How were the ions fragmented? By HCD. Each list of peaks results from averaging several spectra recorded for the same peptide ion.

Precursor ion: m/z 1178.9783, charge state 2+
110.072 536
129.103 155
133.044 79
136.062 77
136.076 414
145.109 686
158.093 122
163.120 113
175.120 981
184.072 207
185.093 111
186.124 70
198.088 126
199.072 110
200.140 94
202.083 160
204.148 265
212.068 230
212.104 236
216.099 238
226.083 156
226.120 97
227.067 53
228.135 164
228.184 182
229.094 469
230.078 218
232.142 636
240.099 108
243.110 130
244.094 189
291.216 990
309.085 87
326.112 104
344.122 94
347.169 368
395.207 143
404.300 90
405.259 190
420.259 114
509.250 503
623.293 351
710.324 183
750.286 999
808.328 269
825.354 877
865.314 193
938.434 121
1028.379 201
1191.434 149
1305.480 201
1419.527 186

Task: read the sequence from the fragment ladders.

At charge 2+, a precursor m/z of 1178.9783 gives a neutral mass of 2355.942 Da.

y series, C-terminal residue first, counted from water plus a proton (19.018):
y1 175.120: +156.102 = R
y3 347.169: +172.049 = a gap (could be D + G, in either order)
y? 750.286: +403.117 = a gap of unknown composition
y? 865.314: +115.028 = D
y? 1028.379: +163.065 = Y
y? 1191.434: +163.055 = Y
y? 1305.480: +114.046 = N
y? 1419.527: +114.047 = N
The gap from the last y ion to the whole peptide (MH+) is 937.42, which corresponds to a gap of unknown composition

Start at 1.007 (a proton) and follow the b series from the N-terminus:
b1 232.142: +231.135 = S with the terminal +144.10
b2 395.207: +163.065 = Y
b3 509.250: +114.043 = N
b4 623.293: +114.043 = N
b5 710.324: +87.031 = S
b6 825.354: +115.030 = D
b7 938.434: +113.080 = L/I

Combined: [iTRAQ4plex]-SYNNSDLNNYYD(403.117 Da)(172.049 Da)R. These steps give only the mass of each gap. Any L could be I.

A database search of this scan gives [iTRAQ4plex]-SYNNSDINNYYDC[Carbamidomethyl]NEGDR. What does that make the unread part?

403.117 = C[Carbamidomethyl]NE (calculated 403.116)
172.049 = GD (calculated 172.048)
The peptide's calculated mass is 2355.942 Da.

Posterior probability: 0.99
Peak labels:
  133.044 Imm-C(cam)
  136.076 Imm-Y
  145.109 intact tag
  158.093 y1-NH3
  175.120 y1
  184.072 int(NS-H2O)
  200.140 int(IN-CO)
  202.083 int(NS)
  204.148 a1
  216.099 int(NE-CO)
  226.083 int(NE-H2O)
  228.135 int(IN)
  229.094 int(NN)
  232.142 b1
  244.094 int(NE)
  347.169 y3
  395.207 b2
  509.250 b3
  623.293 b4
  710.324 b5
  750.286 y6
  808.328 b6-NH3
  825.354 b6
  865.314 y7
  938.434 b7
  1028.379 y8
  1191.434 y9
  1305.480 y10
  1419.527 y11